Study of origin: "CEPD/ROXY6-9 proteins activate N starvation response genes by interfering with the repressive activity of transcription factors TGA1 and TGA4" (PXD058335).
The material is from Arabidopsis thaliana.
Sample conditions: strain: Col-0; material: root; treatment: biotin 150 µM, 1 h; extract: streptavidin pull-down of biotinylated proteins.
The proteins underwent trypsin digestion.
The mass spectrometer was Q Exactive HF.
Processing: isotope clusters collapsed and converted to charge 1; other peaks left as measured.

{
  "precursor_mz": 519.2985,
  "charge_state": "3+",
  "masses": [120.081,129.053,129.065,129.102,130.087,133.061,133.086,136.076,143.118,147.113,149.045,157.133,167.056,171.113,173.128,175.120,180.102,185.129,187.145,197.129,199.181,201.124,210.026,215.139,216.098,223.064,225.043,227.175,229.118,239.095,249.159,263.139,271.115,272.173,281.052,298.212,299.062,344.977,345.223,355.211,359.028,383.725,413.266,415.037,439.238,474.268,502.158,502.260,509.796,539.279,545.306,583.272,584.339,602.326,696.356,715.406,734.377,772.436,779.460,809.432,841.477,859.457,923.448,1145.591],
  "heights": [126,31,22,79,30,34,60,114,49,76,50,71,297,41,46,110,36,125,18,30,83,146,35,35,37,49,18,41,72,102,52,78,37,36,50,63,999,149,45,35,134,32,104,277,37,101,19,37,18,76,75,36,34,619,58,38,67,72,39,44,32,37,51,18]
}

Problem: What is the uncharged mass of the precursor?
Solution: Subtract 1.00728 from the m/z and multiply the result by 3: 1554.874 Da.

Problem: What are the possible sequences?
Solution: IAIITGGASGIGAEAVR
How sure: 0.99
Lower-ranked matches: none close

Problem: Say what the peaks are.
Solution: 157.133: a2; 175.120: y1; 185.129: b2; 216.098: TGG internal; 298.212: b3; 345.223: y3; 474.268: y4; 545.306: y5; 602.326: y6; 715.406: y7; 772.436: y8; 841.477: b10; 859.457: y9; 1145.591: y13

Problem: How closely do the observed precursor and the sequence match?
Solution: Calculation gives m/z 519.2983, hence an error of +0.5 ppm.

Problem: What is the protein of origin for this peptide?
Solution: Short-chain dehydrogenase reductase 3a (SDR3a, O80713), residues 10 to 26 (shared; other genes: 4).